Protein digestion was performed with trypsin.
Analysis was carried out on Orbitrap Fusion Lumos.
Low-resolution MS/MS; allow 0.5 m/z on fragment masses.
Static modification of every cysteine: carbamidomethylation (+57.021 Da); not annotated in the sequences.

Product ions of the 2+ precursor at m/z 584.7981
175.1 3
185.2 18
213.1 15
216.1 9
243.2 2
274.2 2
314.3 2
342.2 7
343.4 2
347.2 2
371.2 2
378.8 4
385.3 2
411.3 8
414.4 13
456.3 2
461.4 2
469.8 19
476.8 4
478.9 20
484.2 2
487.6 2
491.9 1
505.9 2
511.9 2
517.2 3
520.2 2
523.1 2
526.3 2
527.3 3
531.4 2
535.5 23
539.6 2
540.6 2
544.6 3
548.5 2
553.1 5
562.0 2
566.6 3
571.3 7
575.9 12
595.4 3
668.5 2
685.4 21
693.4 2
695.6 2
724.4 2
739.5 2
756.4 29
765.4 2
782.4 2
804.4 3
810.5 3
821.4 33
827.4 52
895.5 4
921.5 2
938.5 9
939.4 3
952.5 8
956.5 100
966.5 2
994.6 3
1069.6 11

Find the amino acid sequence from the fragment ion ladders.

Precursor record: m/z 584.7981 | charge 2+ | neutral mass 1167.582 Da.

The y series is read from the C-terminus and starts from water plus a proton (19.018):
y1 175.1: +156.1 = R
y2 274.2: +99.1 = V
y3 411.3: +137.1 = H
y4 571.3: +160.0 = C(+57.02)
y5 685.4: +114.1 = N
y6 756.4: +71.0 = A
y7 827.4: +71.0 = A
y8 956.5: +129.1 = E
y9 1069.6: +113.1 = L/I
Gap between the last y ion and the whole peptide (MH+): 99.0 = V

Beginning at a proton (1.007), read the b ions from the N-terminus:
b2 213.1: +212.1 = a gap (could be D + P, or L/I + V, in either order)
b3 342.2: +129.1 = E
b5 484.2: +142.0 = perhaps A + A
b? 895.5: +411.3 = an unassigned stretch
b? 994.6: +99.1 = V
MH+ - H2O - last b ion: 156.0 = R

Calculated mass 1167.582 Da; matched peptide VLEAANCHVR. The steps do not tell L from I, so the letters chosen there are not shown by the ladders.

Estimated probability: 99%
Fragment ions:
mz,ion
175.1,y1
185.2,a2
213.1,b2
274.2,y2
314.3,a3
342.2,b3
378.8,y6^2+
411.3,y3
414.4,y7^2+
469.8,y8-18^2+
478.9,y8^2+
484.2,b5
535.5,y9^2+
571.3,y4
575.9,precursor-18^2+
668.5,y5-17
685.4,y5
756.4,y6
810.5,y7-17
827.4,y7
895.5,b8
938.5,y8-18
956.5,y8
994.6,b9
1069.6,y9